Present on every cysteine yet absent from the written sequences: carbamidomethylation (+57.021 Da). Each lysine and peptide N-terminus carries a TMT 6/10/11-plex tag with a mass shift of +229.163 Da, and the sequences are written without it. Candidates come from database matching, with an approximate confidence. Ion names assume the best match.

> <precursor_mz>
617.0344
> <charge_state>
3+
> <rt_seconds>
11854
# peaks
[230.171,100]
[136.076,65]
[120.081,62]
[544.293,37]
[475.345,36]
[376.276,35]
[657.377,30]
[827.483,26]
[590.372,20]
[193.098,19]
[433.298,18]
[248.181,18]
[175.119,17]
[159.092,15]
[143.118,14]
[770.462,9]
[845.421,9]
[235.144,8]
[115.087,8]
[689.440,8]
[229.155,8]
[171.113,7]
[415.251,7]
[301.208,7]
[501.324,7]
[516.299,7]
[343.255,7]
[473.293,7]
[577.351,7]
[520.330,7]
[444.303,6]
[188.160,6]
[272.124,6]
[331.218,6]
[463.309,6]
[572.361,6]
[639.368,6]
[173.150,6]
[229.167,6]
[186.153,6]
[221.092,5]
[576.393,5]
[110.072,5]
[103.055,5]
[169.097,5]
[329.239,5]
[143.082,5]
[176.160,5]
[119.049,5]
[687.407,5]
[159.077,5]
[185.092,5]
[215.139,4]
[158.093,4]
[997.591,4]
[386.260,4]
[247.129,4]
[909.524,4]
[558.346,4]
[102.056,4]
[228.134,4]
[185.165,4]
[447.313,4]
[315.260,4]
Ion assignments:
* 475.345 = y2
* 590.372 = y3
* 689.440 = y4
* 909.524 = y6
* 301.208 = b1
* 415.251 = b2
* 544.293 = b3
* 657.377 = b4
* 770.462 = b5
* 827.483 = b6
* 997.591 = b8
* 572.361 = y3-H2O
* 639.368 = b4-H2O
* 516.299 = a3
* 228.134 = GIG internal
* 102.056 = immonium E
* 136.076 = immonium Y
* 230.171 = whole tag
Peptide: ANELLGIGYVDKV
Assignment confidence: almost certain, 99%
Molecular formula: C79[13C]8H143N17[15N]2O24
Calculated mass: 1848.0762 Da
Precursor mass error: +2.8 ppm
Source protein: arginine--tRNA ligase (EMIHUDRAFT_418599, R1CZI2)
Protein positions: 602-614
Species: Emiliania huxleyi
Measured neutral mass: 1848.081 Da
Residues whose order the peaks leave open: K12-V13
Probable second peptide in the scan: TIGGGDDAFNTFFSETGSGK/4 at m/z 617.31, with y1 376.276, y2 433.298, b2 444.303, b3 501.324, y3 520.330, b4 558.346, y4 577.351, b7 845.421

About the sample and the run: Sample origin: Emiliania huxleyi. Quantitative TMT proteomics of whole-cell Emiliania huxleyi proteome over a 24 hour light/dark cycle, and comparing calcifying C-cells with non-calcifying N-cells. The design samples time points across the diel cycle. The protease used was trypsin. Acquired on Q Exactive HF with HCD.